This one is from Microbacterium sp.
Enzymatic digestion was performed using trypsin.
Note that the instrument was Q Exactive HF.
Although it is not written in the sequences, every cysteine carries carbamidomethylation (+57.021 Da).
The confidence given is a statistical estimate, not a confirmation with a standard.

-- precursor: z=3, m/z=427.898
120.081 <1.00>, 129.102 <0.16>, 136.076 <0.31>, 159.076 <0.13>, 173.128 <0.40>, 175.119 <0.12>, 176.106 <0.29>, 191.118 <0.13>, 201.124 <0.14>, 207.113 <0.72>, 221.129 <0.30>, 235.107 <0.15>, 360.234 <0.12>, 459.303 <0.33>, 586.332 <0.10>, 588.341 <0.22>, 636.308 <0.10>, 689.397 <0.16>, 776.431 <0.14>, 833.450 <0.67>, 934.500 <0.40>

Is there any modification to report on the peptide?
No, none.

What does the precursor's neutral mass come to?
1280.672 Da [(m/z − 1.00728) × 3].

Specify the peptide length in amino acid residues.
12 residues.

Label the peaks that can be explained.
120.081 → F immonium
207.113 → internal SF-CO
833.450 → y(8)
173.128 → a(2)
934.500 → y(9)
459.303 → y(4)
588.341 → y(5)
129.102 → y(1)-H2O
689.397 → y(6)
235.107 → internal SF
776.431 → y(7)
201.124 → b(2)
159.076 → internal TG
360.234 → y(3)

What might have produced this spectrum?
LSFTGSTEVGRK
Match probability: 0.99
Close rivals: nothing close

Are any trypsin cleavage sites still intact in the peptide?
1 missed: after R11.

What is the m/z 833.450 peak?
mz=833.450; ion=y(8); description=the last 8 residues (GSTEVGRK), charge 1+

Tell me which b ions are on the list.
b2.

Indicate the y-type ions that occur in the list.
y3, y4, y5, y6, y7, y8 and y9.